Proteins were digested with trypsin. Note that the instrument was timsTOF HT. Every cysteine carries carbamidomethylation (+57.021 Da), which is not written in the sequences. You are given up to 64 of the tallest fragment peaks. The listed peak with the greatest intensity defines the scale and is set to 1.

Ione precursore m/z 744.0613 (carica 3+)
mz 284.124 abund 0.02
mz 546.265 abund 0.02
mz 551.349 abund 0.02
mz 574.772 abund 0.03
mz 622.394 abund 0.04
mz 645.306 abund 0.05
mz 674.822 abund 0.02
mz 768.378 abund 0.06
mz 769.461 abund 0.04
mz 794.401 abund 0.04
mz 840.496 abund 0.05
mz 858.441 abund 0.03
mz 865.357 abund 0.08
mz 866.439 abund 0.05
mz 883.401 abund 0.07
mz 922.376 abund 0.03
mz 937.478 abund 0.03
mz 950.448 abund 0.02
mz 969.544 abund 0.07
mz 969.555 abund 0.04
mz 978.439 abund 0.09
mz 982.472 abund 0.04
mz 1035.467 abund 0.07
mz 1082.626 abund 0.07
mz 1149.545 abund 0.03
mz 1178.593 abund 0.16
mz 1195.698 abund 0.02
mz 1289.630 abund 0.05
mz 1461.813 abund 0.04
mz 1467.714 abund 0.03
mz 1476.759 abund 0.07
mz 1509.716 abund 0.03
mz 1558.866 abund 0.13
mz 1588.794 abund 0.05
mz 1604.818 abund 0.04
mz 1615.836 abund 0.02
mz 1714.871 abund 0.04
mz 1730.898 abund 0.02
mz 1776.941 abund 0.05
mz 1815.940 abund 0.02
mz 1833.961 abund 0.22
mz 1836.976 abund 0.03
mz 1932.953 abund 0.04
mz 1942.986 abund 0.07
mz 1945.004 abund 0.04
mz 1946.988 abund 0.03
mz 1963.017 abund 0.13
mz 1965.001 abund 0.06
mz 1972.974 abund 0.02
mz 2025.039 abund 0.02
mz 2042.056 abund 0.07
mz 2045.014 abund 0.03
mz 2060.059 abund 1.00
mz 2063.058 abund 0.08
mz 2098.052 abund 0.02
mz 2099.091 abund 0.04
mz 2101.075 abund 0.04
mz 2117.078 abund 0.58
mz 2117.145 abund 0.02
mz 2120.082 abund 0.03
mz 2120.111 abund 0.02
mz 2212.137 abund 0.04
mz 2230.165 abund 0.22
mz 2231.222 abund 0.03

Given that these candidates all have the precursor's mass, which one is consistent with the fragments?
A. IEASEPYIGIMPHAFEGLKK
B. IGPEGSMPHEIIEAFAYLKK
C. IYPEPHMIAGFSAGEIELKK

IGPEGSMPHEIIEAFAYLKK, option B. Count the b and y ions that match: 2 for A, 14 for B and 1 for C.

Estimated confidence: secure, 99%
Peaks accounted for: 2060.059 = y18; 2117.078 = y19; 2230.165 = p; 1833.961 = y16; 1558.866 = y13; 1963.017 = y17; 1082.626 = y9; 969.544 = y8; 2042.056 = y18-H2O; 1035.467 = b10; 1776.941 = y15; 840.496 = y7; 1461.813 = y12; 622.394 = y5; 1945.004 = y17-H2O; 769.461 = y6; 574.772 = b11++; 284.124 = GPE internal; 1815.940 = y16-H2O